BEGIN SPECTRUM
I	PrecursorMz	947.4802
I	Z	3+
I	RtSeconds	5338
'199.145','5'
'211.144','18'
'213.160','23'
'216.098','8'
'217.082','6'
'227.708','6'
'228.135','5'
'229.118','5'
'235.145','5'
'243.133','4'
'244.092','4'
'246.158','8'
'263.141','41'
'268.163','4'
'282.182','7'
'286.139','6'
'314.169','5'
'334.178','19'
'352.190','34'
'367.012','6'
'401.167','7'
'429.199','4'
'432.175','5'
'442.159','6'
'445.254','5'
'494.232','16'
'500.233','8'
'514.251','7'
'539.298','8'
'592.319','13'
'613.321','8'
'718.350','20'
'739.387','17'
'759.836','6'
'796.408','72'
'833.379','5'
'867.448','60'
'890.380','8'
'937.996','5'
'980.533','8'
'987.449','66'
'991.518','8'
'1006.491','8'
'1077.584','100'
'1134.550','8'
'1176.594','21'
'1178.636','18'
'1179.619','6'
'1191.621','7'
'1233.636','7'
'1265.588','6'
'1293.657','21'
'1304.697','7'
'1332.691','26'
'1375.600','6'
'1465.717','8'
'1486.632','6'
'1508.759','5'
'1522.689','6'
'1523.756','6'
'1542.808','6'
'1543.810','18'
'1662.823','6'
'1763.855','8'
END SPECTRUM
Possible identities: {"VVDDAIQLHGGAGVSQDTPLAGFFAQAR": "99%"}
Mods: none
Calculated mass: 2839.4253 Da
Precursor error: -2.3 ppm
Bond coverage: 19 of 27
Protein: Acyl-CoA dehydrogenase family protein (MXAN_5895, Q1CZZ1)
Residues: 355-382
Taxon: Myxococcus xanthus
Neutral mass: 2839.419 Da
Stretches of unproven order: Q7-H9, G10-A12, S15-Q16, A25-Q26, A27-R28
Ion assignments: 199.15 = b2; 211.14 = int PL; 216.10 = int SQ; 217.08 = int DT; 228.14 = int AGV; 244.09 = int QD; 246.16 = y2; 282.18 = int PLA; 314.17 = b3; 401.17 = int VDDA; 429.20 = b4; 432.18 = int SQDT; 445.25 = y4; 500.23 = b5; 539.30 = y10²⁺; 592.32 = y5; 613.32 = b6; 739.39 = y6; 796.41 = y7; 867.45 = y8; 980.53 = y9; 991.52 = b9; 1077.58 = y10; 1176.59 = b12; 1178.64 = y11; 1233.64 = b13; 1293.66 = y12; 1304.70 = a14; 1332.69 = b14; 1508.76 = y14; 1662.82 = b17; 1763.86 = b18

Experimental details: Sample species: Myxococcus xanthus DK 1622. Sample details: strain: DK1622 derivative. Digestion enzyme: trypsin. MS/MS acquired on Q Exactive.